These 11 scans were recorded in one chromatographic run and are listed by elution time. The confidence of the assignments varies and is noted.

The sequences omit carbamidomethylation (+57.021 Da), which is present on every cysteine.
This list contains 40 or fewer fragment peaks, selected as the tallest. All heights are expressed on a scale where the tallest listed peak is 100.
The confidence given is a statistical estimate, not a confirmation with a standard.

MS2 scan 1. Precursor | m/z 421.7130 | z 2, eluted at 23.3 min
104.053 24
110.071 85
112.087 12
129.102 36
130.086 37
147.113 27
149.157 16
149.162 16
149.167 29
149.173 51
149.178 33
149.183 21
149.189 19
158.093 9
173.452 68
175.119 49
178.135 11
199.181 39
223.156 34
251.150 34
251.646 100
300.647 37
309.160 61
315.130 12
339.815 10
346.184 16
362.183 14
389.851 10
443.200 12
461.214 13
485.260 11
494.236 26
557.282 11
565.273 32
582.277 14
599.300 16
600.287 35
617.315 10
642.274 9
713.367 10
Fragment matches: y1 +K 147.113 | b2 +HL 251.150 | b4 +EN 494.236 | b5 +A 565.273 | y1-H2O 129.102 | y1-NH3 130.086 | b3-H2O 362.183 | a2 223.156 | internal-ENA 315.130 | immonium M 104.053 | immonium H 110.071
Call: HLENAMK
Certainty: high, 90%
Modified residues: none; Molecular formula: C35H59N11O11S; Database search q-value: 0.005; Taxon: Fusobacterium nucleatum

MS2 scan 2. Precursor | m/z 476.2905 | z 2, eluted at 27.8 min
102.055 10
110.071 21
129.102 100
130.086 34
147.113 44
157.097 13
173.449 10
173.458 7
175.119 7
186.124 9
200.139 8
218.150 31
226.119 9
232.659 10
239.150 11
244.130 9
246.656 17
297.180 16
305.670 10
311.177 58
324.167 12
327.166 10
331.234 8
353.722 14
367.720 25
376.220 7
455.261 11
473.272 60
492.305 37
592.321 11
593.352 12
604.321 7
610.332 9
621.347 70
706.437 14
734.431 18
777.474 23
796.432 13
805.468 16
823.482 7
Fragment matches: y1 +K 147.113 | y2 +A 218.150 | y3 +L 331.234 | b4 492.305 | b4^2 246.656 | b5 +E 621.347 | b5^2 311.177 | b6 +L 734.431 | b6^2 367.720 | b7 +A 805.468 | y1-H2O 129.102 | y1-NH3 130.086 | y2-H2O 200.139 | b2-NH3 239.150 | b5-NH3 604.321 | a5 593.352 | a6 706.437 | a7 777.474 | immonium E 102.055 | immonium H 110.071
Call: VRVHELAK
Certainty: very high, 99%
Modified residues: none; Molecular formula: C42H74N14O11; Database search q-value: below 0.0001; Taxon: Fusobacterium nucleatum
Probable co-eluting peptide: GVSVHPGTAK, charge 2, m/z 476.76; its peaks: b2 157.097 | b3 244.130 | y4 376.220 | y5 473.272 | y6 610.332 | y8 796.432

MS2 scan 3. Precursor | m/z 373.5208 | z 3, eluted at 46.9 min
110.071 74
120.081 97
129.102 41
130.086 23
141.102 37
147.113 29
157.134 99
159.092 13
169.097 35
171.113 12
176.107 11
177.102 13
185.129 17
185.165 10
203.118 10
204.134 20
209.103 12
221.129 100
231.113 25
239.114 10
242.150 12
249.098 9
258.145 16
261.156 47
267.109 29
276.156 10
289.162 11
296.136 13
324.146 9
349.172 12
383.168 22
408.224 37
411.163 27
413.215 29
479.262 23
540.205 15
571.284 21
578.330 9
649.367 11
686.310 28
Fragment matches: y1 +K 147.113 | y2 +E 276.156 | y3 +H 413.215 | y5 +SA 571.284 | y6 +D 686.310 | b2 +AL 185.129 | y1-H2O 129.102 | y1-NH3 130.086 | y2-H2O 258.145 | a2 157.134 | internal-AH 209.103 | internal-HE-CO 239.114 | internal-HE-H2O 249.098 | internal-HE 267.109 | internal-SAH 296.136 | internal-DSAH 411.163 | immonium H 110.071 | immonium F 120.081
Call: ALTFDSAHEK
Certainty: very high, 99%
Modified residues: none; Molecular formula: C49H75N13O17; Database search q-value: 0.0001; Taxon: Fusobacterium nucleatum

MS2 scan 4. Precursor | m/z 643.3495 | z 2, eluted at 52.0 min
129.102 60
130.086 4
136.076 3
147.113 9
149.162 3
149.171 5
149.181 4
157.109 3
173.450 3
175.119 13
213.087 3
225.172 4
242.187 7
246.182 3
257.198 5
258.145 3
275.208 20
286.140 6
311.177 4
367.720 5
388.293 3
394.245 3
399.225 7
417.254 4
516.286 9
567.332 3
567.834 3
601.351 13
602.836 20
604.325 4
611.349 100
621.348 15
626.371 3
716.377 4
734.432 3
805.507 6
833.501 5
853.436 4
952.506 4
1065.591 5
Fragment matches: y1 +R 175.119 | b5 621.348 | b5^2 311.177 | b6 +L 734.432 | b6^2 367.720 | b7 +V 833.501 | b7^2 417.254 | y1-H2O 157.109 | y5-CH4SO 601.351 | y6-CH4SO 716.377 | y7-CH4SO 853.436 | y8-CH4SO 952.506 | y9-CH4SO 1065.591 | b5-NH3 604.325 | a7 805.507 | prec-CH4SO^2 611.349
Call: RLVHDLVM(+15.99)MR
Certainty: low, 50%
Lower-ranked matches: RLVHDLVMM(+15.99)R [low, 40%]
The peaks do not settle the modification site.
Taxon: Fusobacterium nucleatum

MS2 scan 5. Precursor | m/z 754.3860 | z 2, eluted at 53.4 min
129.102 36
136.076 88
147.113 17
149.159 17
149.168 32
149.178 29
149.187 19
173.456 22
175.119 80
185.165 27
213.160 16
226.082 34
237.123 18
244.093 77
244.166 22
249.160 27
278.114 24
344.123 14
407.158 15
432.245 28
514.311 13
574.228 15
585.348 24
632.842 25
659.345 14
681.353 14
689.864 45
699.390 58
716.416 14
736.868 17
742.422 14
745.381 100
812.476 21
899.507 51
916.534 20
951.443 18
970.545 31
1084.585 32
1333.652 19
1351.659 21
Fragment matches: y1 +R 175.119 | y6 716.416 | y8 +SI 916.534 | y11^2 +YNA 632.842 | y12^2 +N 689.864 | b2 +EN 244.093 | b3 +Y 407.158 | b12 1333.652 | y4-NH3 514.311 | y5-NH3 585.348 | y6-NH3 699.390 | y7-NH3 812.476 | y8-NH3 899.507 | y9-NH3 970.545 | y10-NH3 1084.585 | y12-NH3^2 681.353 | b2-H2O 226.082 | b5-H2O 574.228 | prec-H2O^2 745.381 | internal-NY 278.114 | immonium Y 136.076
Call: ENYNASINASIRR
Certainty: very high, 99%
Modified residues: none; Molecular formula: C62H102N22O22; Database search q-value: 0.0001; Taxon: Fusobacterium nucleatum

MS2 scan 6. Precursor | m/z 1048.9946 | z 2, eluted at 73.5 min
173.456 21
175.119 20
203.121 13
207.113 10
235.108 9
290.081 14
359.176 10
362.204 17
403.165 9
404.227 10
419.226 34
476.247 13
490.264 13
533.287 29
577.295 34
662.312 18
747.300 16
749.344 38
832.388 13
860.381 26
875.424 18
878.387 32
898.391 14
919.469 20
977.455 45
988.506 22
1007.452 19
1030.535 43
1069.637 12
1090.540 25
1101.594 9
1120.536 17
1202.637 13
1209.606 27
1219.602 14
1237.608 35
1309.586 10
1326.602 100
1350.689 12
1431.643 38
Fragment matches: y4 362.204 | y5 +G 419.226 | y6 +A 490.264 | y7 +S 577.295 | y9 +GD 749.344 | y10 +E 878.387 | y11 +V 977.455 | y12 +I 1090.540 | y13 +F 1237.608 | y14 +I 1350.689 | b6 747.300 | b7 +I 860.381 | b8 +F 1007.452 | b9 +I 1120.536 | b10 +V 1219.602 | a7 832.388 | internal-EC 290.081 | internal-CEI 403.165
Call: KAEECEIFIVEGDSAGGSAK
Certainty: very high, 99%
Modified residues: only the fixed ones; Molecular formula: C88H141N23O34S; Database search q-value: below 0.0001; Taxon: Fusobacterium nucleatum

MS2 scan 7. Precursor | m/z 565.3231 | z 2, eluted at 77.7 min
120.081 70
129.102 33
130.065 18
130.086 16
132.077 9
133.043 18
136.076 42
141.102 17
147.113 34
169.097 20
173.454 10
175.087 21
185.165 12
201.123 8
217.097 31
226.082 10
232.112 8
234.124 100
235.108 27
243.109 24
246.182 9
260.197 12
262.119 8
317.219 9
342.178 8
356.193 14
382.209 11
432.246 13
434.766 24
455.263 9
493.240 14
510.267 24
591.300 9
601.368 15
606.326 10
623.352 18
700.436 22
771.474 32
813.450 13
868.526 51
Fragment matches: y1 +K 147.113 | y2 +V 246.182 | y5 +NQI 601.368 | y6 +V 700.436 | y7 +A 771.474 | y8 +P 868.526 | y8^2 434.766 | b2 +NF 262.119 | y1-H2O 129.102 | y1-NH3 130.086 | a2 234.124 | internal-PA-CO 141.102 | internal-PA 169.097 | internal-NQ 243.109 | internal-VNQ 342.178 | internal-NQI 356.193 | internal-PAVN 382.209 | internal-VNQI 455.263 | internal-PAVNQ 510.267 | internal-PAVNQI 623.352 | immonium F 120.081
Call: NFPAVNQIVK
Certainty: very high, 99%
Modified residues: none; Molecular formula: C52H84N14O14; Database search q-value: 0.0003; Taxon: Fusobacterium nucleatum

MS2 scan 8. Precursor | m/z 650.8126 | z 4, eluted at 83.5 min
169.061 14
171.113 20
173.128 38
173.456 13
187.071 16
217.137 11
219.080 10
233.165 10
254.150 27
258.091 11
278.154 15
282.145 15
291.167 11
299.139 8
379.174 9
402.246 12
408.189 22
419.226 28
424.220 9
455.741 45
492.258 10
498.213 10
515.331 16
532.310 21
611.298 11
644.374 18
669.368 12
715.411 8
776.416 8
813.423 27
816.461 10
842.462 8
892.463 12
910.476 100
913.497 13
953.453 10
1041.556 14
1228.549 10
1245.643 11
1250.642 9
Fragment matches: y3 +SGK 291.167 | y5 +GA 419.226 | y6 +I 532.310 | y7 +H 669.368 | y9 +GS 813.423 | y10 +P 910.476 | y10^2 455.741 | b2 +EG 187.071 | y10-H2O 892.463 | b2-H2O 169.061 | b3-H2O 282.145 | internal-GI 171.113 | internal-SM 219.080 | internal-PGSH 379.174 | internal-PGSHI 492.258 | internal-MTHQ 498.213
Call: EGIGSMIMTHQIDNYPGSHIGASGK
Certainty: high, 90%
Modified residues: none; Molecular formula: C110H174N32O37S2; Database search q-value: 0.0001; Taxon: Fusobacterium nucleatum
Probable co-eluting peptide: SLYEAHGFTETAELINR, charge 3, m/z 650.99; its peaks: y3 402.246 | y4 515.331 | y5 644.374 | y6 715.411 | y7 816.461 | y11 1250.642

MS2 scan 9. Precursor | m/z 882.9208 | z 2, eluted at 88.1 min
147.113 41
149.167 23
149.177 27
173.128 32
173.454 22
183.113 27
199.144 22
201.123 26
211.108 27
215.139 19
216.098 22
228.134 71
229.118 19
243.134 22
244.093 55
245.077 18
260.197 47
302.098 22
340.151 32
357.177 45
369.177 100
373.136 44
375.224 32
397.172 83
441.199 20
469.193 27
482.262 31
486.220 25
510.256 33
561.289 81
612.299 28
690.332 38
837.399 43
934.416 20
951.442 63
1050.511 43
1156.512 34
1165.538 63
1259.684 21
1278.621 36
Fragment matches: y1 +K 147.113 | y2 +L 260.197 | y3 +D 375.224 | y5 +GE 561.289 | y6 +E 690.332 | y7 +F 837.399 | y8 +N 951.442 | y9 +V 1050.511 | y10 +D 1165.538 | y11 +L 1278.621 | b2 +IN 228.134 | b3 +E 357.177 | b4 +E 486.220 | y8-NH3 934.416 | b2-NH3 211.108 | b3-NH3 340.151 | b4-NH3 469.193 | internal-LD-CO 201.123 | internal-EL-CO 215.139 | internal-NE-CO 216.098 | internal-LD 229.118 | internal-EL 243.134 | internal-NE 244.093 | internal-ED 245.077 | internal-GED 302.098 | internal-NEE 373.136
Call: INEELDVNFEGEDLK at M+1
Certainty: high, 90%
Modified residues: none; Molecular formula: C76H118N18O30

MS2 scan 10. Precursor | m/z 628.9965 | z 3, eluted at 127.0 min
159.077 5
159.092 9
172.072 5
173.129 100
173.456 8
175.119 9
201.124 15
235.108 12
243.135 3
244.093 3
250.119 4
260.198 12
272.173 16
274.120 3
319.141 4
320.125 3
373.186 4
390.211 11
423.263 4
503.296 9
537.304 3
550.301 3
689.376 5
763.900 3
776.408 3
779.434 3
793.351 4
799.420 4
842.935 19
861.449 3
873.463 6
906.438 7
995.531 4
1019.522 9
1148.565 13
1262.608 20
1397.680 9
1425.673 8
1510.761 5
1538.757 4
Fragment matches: y2 +LK 260.198 | y3 +Y 423.263 | y4 +N 537.304 | y6 +LE 779.434 | y12^2 763.900 | y13^2 +A 799.420 | y14^2 +S 842.935 | b2 +SI 201.124 | a2 173.129 | internal-SA 159.077 | internal-SF 235.108 | internal-LE 243.135 | internal-EN 244.093
Call: SISAESFRDILENYLK
Certainty: high, 90%
Modified residues: none; Molecular formula: C84H133N21O28; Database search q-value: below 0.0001; Taxon: Fusobacterium nucleatum

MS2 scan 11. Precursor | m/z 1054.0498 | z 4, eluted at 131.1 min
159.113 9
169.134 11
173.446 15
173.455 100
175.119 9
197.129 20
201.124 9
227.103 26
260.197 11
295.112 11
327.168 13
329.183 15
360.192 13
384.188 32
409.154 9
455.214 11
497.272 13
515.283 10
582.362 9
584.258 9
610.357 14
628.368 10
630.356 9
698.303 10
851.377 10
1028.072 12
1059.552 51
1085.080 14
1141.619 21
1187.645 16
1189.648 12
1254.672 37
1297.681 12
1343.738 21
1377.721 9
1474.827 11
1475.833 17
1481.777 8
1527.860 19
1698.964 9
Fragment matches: y2 +LK 260.197 | y9 1059.552 | y10 +K 1187.645 | y12 +GV 1343.738 | y14 +AL 1527.860 | y20^2 1085.080 | y21^2 +I 1141.619 | y23^2 +PE 1254.672 | b6 515.283 | b7 +I 628.368 | b4-H2O 327.168 | b5-H2O 384.188 | b6-H2O 497.272 | b7-H2O 610.357 | a2 159.113 | internal-PV-CO 169.134 | internal-PV 197.129 | internal-LS 201.124 | internal-EP 227.103 | internal-YM 295.112 | internal-QTV 329.183 | internal-PVY 360.192 | internal-YMN 409.154 | internal-PEID 455.214 | internal-PEIDE 584.258 | internal-PEIDEN 698.303
Call: SVSAGIILSGSEPVYMNPEIDENLGIALGVKPQTVENMLK
Certainty: high, 90%
Modified residues: none; Molecular formula: C185H306N46O61S2; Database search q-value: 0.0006; Taxon: Fusobacterium nucleatum

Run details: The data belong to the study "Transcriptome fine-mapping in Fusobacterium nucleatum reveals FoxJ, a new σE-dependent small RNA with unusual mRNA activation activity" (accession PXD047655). Biological source: Fusobacterium nucleatum subsp. nucleatum ATCC 23726. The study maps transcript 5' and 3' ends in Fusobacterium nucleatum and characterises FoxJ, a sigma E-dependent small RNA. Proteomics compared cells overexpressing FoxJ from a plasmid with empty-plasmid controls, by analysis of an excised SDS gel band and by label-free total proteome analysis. Sample conditions: strain: ATCC 23726; material: cells; genome: NZ_CP028109.1. Proteins were subjected to digestion with trypsin. Spectra were recorded on Orbitrap Fusion using HCD fragmentation.